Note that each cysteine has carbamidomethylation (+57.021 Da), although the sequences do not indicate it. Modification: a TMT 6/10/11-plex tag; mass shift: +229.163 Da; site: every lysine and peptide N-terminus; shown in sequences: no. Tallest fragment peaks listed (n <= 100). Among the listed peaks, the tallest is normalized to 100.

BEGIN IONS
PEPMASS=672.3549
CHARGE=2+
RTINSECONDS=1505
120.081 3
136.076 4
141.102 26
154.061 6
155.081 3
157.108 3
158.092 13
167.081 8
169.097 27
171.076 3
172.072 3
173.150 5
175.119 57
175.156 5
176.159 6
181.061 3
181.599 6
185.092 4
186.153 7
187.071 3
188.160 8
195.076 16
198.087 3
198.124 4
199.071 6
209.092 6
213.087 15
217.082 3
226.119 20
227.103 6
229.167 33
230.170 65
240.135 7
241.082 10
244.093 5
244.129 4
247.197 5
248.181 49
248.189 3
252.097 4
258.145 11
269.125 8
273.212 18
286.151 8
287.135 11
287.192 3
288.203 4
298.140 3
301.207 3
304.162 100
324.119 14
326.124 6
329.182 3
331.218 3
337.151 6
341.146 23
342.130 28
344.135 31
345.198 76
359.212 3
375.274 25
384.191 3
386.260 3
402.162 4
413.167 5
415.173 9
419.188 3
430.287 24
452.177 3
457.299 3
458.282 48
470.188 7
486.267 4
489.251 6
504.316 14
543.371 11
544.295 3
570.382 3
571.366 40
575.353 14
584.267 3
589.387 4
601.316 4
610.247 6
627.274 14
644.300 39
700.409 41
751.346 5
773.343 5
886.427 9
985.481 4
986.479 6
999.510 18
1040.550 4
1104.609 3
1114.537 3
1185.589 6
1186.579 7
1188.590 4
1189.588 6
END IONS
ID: DILEPQDER, 0.99
Modifications: only the fixed ones | Chemical formula: C54[13C]4H95N14[15N]O21 | Precursor mass error: +1.6 ppm | Share of listed intensity explained: 53% | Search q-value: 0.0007 | Observed mass: 1342.695 Da | Order not shown by the fragments: P5-Q6
Peak identities: 175.12 -> y1; 304.16 -> y2; 419.19 -> y3; 644.30 -> y5; 773.34 -> y6; 886.43 -> y7; 999.51 -> y8; 345.20 -> b1; 458.28 -> b2; 571.37 -> b3; 700.41 -> b4; 1040.55 -> b7; 157.11 -> y1-H2O; 158.09 -> y1-NH3; 286.15 -> y2-H2O; 287.14 -> y2-NH3; 402.16 -> y3-NH3; 627.27 -> y5-NH3; 430.29 -> a2; 543.37 -> a3; 198.12 -> internal PQ-CO; 209.09 -> internal EP-H2O; 226.12 -> internal PQ; 227.10 -> internal EP; 244.09 -> internal QD; 341.15 -> internal PQD; 470.19 -> internal EPQD; 230.17 -> whole tag

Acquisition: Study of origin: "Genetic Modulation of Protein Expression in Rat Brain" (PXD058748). The sample under study is from Rattus norvegicus. Brain proteomes of two parental rat strains and 29 HXB/BXH recombinant inbred strains were profiled by TMT-based proteomics to map genetic regulation of protein expression. Runs are fractions of pooled TMT-labelled samples, so individual strains are mixed within each run. The sample: material: whole brain. Proteins were digested with trypsin. The mass spectrometer used was Orbitrap Fusion, with HCD as the fragmentation method.